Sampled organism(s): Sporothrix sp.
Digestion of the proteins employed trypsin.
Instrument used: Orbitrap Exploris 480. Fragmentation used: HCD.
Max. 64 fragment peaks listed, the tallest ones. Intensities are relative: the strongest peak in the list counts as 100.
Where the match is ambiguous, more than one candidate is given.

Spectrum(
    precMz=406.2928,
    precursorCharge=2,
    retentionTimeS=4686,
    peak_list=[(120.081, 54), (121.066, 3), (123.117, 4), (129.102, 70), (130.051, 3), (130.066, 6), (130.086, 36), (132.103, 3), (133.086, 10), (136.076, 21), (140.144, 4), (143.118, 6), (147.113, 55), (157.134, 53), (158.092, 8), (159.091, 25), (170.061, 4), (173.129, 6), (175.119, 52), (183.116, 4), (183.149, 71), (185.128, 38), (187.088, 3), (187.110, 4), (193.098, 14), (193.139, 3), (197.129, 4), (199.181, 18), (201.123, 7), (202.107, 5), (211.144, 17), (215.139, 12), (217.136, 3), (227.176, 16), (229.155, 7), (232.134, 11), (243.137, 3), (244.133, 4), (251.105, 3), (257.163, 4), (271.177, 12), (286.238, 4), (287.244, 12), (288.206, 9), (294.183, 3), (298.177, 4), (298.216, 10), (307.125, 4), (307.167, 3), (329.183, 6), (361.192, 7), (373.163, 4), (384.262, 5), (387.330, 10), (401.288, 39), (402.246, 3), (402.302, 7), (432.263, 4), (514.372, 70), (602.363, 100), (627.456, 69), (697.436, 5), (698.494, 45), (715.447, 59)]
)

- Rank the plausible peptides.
  LAILILR
Match probability: 0.95

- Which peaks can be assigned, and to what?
  157.134 a2; 158.092 y1-NH3; 175.119 y1; 185.128 b2; 271.177 y2-NH3; 288.206 y2; 298.216 b3; 384.262 y3-NH3; 401.288 y3; 514.372 y4; 627.456 y5; 698.494 y6

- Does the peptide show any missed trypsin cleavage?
  It has none.

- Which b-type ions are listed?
  b2 and b3.

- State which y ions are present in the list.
  y1, y2, y3, y4, y5 and y6.